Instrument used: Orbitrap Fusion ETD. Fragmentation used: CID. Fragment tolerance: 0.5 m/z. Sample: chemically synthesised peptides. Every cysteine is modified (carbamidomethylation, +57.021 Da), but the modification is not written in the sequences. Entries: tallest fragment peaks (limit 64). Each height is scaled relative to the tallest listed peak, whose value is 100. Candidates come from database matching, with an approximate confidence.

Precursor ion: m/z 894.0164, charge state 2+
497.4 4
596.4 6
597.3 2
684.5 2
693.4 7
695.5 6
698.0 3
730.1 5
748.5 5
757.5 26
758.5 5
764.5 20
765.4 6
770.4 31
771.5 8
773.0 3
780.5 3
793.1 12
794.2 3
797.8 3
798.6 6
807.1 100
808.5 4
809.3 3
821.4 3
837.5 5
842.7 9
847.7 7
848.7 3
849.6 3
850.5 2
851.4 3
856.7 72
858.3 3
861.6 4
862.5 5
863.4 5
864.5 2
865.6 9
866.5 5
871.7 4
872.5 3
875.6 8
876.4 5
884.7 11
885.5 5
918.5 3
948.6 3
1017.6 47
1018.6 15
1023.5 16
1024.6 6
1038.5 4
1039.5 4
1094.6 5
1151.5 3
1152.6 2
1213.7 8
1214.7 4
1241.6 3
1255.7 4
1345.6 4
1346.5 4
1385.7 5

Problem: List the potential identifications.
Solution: {"VHPLVFAPGVPVTAQVVG": 0.99}

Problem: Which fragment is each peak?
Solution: 807.1 b16²⁺, 856.7 b17²⁺, 1017.6 b10, 770.4 y8, 757.5 b15²⁺, 764.5 b7, 1023.5 y11, 1018.6 b10 iso1, 884.7 parent-H2O²⁺, 771.5 y8 iso1, 1213.7 b12, 693.4 b6, 765.4 b7 iso1, 1024.6 y11 iso1, 1094.6 y12, 1385.7 b14, 861.6 b8, 1214.7 b12 iso1, 1241.6 y13, 851.4 y9-H2O, 918.5 b9

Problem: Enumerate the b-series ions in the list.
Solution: b6, b7, b8, b9, b10, b12, b14, b15, b16 and b17.

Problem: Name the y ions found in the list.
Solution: y8, y11, y12 and y13.

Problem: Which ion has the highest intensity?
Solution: m/z 807.1: b16²⁺, the first 16 residues (VHPLVFAPGVPVTAQV), charge 2+.

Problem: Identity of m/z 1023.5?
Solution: The peak at m/z 1023.5 is assigned to y11, which represents the last 11 residues (PGVPVTAQVVG), charge 1+.